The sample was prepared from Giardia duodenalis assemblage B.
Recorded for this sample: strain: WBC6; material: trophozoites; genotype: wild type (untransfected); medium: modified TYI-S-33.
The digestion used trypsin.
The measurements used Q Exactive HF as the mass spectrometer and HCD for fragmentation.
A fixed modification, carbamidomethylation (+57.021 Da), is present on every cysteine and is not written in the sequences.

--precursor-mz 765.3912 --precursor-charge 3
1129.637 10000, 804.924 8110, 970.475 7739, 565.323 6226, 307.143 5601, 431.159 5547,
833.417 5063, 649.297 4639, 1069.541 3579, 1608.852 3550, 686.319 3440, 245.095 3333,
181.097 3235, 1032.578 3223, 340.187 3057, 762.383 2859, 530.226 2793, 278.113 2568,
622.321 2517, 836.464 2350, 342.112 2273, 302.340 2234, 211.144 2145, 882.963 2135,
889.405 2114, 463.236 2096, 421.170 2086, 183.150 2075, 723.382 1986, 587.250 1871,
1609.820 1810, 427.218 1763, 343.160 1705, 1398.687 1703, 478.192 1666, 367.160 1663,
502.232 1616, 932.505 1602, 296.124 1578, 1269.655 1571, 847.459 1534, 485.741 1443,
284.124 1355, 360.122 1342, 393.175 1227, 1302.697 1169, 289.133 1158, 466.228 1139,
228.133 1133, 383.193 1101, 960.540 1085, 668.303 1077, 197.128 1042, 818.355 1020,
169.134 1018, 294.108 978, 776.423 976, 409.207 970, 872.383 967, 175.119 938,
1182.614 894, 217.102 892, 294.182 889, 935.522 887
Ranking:
  M(ox)PDAVGVPIESIVHAIGEGVCK	99%
PTMs: oxidation on M1
Elemental formula: C99H164N26O32S2
Measured neutral mass: 2293.152 Da
Stretches of unproven order: M1-P2, P8-I9, G17-E18, G19-V20, C21-K22
Annotated peaks:
* 307.143 = y2 +CK
* 463.236 = y4 +GV
* 649.297 = y6 +GE
* 762.383 = y7 +I
* 833.417 = y8 +A
* 970.475 = y9 +H
* 485.741 = y9^2+
* 1069.541 = y10 +V
* 1182.614 = y11 +I
* 1269.655 = y12 +S
* 1398.687 = y13 +E
* 1608.852 = y15 +PI
* 804.924 = y15^2+
* 882.963 = y17^2+ +GV
* 932.505 = y18^2+ +V
* 245.095 = b2 +M(ox)P
* 360.122 = b3 +D
* 431.159 = b4 +A
* 530.226 = b5 +V
* 587.250 = b6 +G
* 686.319 = b7 +V
* 289.133 = y2-H2O
* 181.097 = b2-CH4SO
* 296.124 = b3-CH4SO
* 342.112 = b3-H2O
* 367.160 = b4-CH4SO
* 466.228 = b5-CH4SO
* 622.321 = b7-CH4SO
* 668.303 = b7-H2O
* 217.102 = a2
* 502.232 = a5
* 169.134 = internal VP-CO
* 183.150 = internal PI-CO
* 197.128 = internal VP
* 211.144 = internal PI
* 228.133 = internal AVG
* 284.124 = internal PDA
* 340.187 = internal PIE
* 343.160 = internal DAVG
* 383.193 = internal PDAV
* 427.218 = internal PIES